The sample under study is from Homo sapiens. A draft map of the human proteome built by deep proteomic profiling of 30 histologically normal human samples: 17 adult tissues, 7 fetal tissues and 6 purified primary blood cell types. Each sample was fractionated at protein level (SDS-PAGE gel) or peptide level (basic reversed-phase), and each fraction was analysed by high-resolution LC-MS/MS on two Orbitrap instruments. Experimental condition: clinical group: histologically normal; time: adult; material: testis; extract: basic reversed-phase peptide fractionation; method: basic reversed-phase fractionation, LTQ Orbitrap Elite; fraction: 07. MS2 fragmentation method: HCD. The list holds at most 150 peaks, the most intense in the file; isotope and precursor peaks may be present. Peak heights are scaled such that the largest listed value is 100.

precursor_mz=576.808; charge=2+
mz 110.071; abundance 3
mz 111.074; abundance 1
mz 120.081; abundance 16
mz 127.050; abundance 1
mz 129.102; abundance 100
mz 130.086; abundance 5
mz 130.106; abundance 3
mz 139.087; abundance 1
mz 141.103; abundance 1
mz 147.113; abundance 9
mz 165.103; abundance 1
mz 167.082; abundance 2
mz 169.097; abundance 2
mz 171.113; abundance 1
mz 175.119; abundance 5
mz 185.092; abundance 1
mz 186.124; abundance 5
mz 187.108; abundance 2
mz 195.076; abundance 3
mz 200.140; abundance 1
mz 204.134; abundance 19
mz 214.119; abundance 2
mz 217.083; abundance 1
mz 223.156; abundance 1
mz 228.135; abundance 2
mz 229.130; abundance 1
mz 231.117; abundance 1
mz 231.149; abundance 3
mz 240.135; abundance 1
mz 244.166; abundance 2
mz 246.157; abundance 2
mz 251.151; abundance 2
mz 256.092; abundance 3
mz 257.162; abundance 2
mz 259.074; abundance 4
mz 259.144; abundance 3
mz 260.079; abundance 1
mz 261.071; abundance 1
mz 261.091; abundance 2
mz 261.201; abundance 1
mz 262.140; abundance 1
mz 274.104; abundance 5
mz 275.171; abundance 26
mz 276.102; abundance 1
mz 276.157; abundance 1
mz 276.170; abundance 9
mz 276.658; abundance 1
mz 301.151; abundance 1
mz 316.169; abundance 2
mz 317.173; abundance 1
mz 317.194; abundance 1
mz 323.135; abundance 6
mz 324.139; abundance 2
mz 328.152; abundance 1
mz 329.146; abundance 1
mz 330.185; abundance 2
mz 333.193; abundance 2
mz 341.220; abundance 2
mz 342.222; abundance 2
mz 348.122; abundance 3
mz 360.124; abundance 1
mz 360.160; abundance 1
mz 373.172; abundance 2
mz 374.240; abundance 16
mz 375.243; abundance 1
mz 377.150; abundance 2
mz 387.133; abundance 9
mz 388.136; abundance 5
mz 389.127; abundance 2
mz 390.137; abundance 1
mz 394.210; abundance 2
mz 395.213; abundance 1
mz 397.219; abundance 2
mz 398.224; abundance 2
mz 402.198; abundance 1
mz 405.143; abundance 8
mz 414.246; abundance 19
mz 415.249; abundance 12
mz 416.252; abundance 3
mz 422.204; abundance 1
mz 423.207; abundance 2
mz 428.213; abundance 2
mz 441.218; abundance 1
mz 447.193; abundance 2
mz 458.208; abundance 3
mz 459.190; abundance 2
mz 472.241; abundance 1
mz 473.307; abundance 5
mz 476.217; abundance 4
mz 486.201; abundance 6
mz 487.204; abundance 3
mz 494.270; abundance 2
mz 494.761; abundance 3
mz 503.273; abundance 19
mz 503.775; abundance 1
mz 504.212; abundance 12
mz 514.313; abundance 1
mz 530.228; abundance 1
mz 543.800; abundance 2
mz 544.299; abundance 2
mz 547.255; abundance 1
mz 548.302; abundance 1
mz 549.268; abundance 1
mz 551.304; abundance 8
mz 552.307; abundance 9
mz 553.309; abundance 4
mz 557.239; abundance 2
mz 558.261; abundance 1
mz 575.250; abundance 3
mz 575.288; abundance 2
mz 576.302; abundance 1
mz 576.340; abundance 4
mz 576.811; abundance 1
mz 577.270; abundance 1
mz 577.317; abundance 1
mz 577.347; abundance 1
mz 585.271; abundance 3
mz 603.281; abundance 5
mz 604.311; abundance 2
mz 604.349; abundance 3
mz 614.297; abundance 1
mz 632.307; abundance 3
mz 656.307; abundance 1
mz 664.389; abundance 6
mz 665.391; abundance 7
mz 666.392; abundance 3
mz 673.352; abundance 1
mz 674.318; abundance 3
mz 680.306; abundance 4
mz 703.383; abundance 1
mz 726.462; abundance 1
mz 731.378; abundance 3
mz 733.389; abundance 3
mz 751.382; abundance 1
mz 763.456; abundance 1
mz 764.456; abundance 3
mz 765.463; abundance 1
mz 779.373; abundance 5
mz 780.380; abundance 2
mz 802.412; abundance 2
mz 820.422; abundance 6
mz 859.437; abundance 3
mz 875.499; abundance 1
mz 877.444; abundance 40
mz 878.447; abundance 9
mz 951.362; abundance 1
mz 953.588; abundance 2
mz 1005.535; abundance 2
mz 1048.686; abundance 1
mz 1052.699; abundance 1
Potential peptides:
1. FKGSEMVVAGK [very strong, 99%]
PTMs: none | Monoisotopic mass: 1151.6009 Da | Matched intensity: 58% | Bond coverage: 10 of 10 | Neutral mass: 1151.601 Da
Ions assigned: 120.081 is immonium F, 129.102 is y_1-H2O, 130.086 is y_1-NH3, 130.106 is y_1-H2O+i, 147.113 is y_1, 186.124 is y_2-H2O, 187.108 is y_2-NH3, 204.134 is y_2, 228.135 is int. VAG, 256.092 is int. GSE-H2O, 257.162 is y_3-H2O, 259.144 is b_2-NH3, 274.104 is int. GSE, 275.171 is y_3, 276.170 is b_2, 316.169 is b_3-NH3, 330.185 is int. MVV, 333.193 is b_3, 348.122 is int. SEM, 360.160 is int. EMV, 374.240 is y_4, 375.243 is y_4+i, 402.198 is y_8-NH3^2, 405.143 is int. GSEM, 447.193 is int. SEMV, 473.307 is y_5, 494.270 is y_10-H2O^2, 494.761 is y_10-NH3^2, 503.273 is y_10^2, 503.775 is y_10^2+i, 549.268 is b_5, 576.811 is prec^2, 577.317 is prec^2+i, 604.349 is y_6, 680.306 is b_6, 733.389 is y_7, 751.382 is a_7, 779.373 is b_7, 780.380 is b_7+i, 802.412 is y_8-H2O, 820.422 is y_8, 859.437 is y_9-H2O, 877.444 is y_9, 878.447 is y_9+i, 1005.535 is y_10